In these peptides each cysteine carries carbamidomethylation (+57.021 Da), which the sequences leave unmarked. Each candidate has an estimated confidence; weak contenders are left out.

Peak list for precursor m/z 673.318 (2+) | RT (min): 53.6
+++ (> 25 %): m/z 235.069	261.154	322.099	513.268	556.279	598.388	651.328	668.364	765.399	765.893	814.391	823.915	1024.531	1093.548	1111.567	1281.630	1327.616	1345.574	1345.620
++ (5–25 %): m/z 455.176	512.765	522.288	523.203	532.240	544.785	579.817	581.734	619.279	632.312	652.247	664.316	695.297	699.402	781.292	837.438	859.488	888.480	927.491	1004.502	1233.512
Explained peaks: 522.288 is y4; 651.328 is y5; 814.391 is y6; 927.491 is y7; 1024.531 is y8; 512.765 is y8^2; 1111.567 is y9; 556.279 is y9^2; 235.069 is b2; 322.099 is b3; 532.240 is b5; 695.297 is b6; 1093.548 is y9-H2O; 664.316 is p-H2O^2; 1345.620 is p
Assignment: SM[+15.9949]SPLYEDFIK (0.99)
Molecular formula: C61H92N12O20S
Monoisotopic mass: 1344.6272 Da
Share of listed intensity explained: 47%
Order not shown by the fragments: S1-M2, D8-K11

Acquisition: Enzymatic digestion was performed using trypsin.